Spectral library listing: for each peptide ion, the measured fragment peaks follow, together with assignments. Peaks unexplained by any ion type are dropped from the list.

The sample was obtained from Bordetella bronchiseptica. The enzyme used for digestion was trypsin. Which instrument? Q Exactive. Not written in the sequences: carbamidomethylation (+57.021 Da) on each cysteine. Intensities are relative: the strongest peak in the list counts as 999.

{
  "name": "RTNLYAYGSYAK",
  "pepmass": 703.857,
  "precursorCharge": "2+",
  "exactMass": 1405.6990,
  "x": [101.108,112.087,129.103,130.087,136.076,145.061,147.113,200.140,201.123,207.113,218.150,221.092,223.108,235.108,251.103,290.114,308.123,355.171,372.199,379.162,381.214,457.288,468.247,470.238,485.284,525.268,620.350,631.325,648.349,688.329,691.390,695.349,719.384,759.364,854.455,882.448,911.474,939.469,998.504,1008.490,1026.501,1161.568,1189.565,1232.606,1260.601],
  "RelativeIntensity": [20,18,370,269,999,13,357,70,30,38,315,26,34,32,15,62,41,16,24,23,73,41,52,13,66,54,37,22,90,41,51,16,245,32,58,69,19,112,96,116,255,200,113,136,76],
  "label": ["immonium K","immonium R-NH3","y(1)-H2O","y(1)-NH3","immonium Y","internal-GS","y(1)","y(2)-H2O","y(2)-NH3","internal-YA-CO","y(2)","internal-YG","internal-SY-CO","internal-YA","internal-SY","internal-YGS-H2O","internal-YGS","b(3)-NH3","b(3)","internal-AYGS","y(3)","a(4)","y(4)","b(8)++","b(4)","y(5)","a(5)","b(5)-NH3","b(5)","y(6)","a(6)","precursor-NH3++","b(6)","y(7)","a(7)","b(7)","a(8)","b(8)","a(9)","b(9)-H2O","b(9)","a(10)","b(10)","y(11)-H2O","b(11)"]
}
ID confidence: very strong, 99%

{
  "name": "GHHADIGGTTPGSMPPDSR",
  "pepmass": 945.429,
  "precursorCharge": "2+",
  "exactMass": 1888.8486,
  "x": [110.072,175.120,195.087,209.104,262.151,314.137,332.147,403.186,518.210,571.282,631.300,848.390,943.425,1259.561,1372.632],
  "RelativeIntensity": [500,290,164,174,999,700,318,226,221,344,255,199,274,490,233],
  "label": ["immonium H","y(1)","b(2)","internal-HA","y(2)","b(3)-H2O","b(3)","b(4)","b(5)","y(5)","b(6)","y(17)++","y(9)","y(13)","y(14)"]
}
ID confidence: very strong, 99%

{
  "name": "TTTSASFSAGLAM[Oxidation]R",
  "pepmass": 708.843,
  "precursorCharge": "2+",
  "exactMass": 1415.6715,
  "x": [120.081,158.092,175.107,175.121,185.092,203.103,286.140,329.191,499.299,563.299,634.336,657.370,721.364,804.433,868.433,891.466,955.469,1049.534,1113.532,1150.590],
  "RelativeIntensity": [651,305,441,714,955,999,335,179,304,311,152,586,494,445,301,798,482,411,162,294],
  "label": ["immonium F","y(1)-NH3","a(2)","y(1)","b(2)-H2O","b(2)","b(3)-H2O","y(3)-CH4SO","y(5)-CH4SO","y(5)","y(6)","y(7)-CH4SO","y(7)","y(8)-CH4SO","y(8)","y(9)-CH4SO","y(9)","y(11)-CH4SO","y(11)","y(12)-CH4SO"]
}
ID confidence: very strong, 99%

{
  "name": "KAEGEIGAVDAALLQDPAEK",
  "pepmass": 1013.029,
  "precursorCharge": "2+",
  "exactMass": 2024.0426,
  "x": [101.071,101.108,129.102,130.086,141.102,147.113,169.097,171.113,187.071,200.139,201.087,258.108,258.144,276.156,284.125,298.140,311.171,316.113,329.180,347.194,357.175,386.205,387.150,429.199,444.246,497.237,515.245,559.271,600.333,628.331,685.351,687.329,756.388,800.416,855.453,913.499,970.482,1041.523,1055.565,1112.550,1170.602,1225.639,1338.711,1340.704,1397.728,1398.724,1466.779,1581.793],
  "RelativeIntensity": [64,58,277,64,45,119,100,44,40,43,44,62,103,91,39,114,57,53,161,43,83,44,93,58,999,45,150,125,136,205,53,92,104,114,87,78,52,52,96,62,104,93,56,64,123,135,49,111],
  "label": ["immonium Q","a(1)","y(1)-H2O","y(1)-NH3","internal-PA-CO","y(1)","internal-PA","internal-IG","internal-EG","b(2)","internal-AE","internal-AEG","y(2)-H2O","y(2)","internal-DPA","internal-PAE","b(3)-H2O","internal-EGE","b(3)","y(3)","internal-LQD","b(4)","internal-AEGE","internal-EGEI","y(4)","b(5)-H2O","b(5)","y(5)","a(6)","b(6)","b(7)","y(6)","b(8)","y(7)","b(9)","y(8)","b(10)","b(11)","y(10)","b(12)","y(11)","b(13)","b(14)","y(13)","y(14)","y(14) 13C","b(15)","b(16)"]
}
ID confidence: very strong, 99%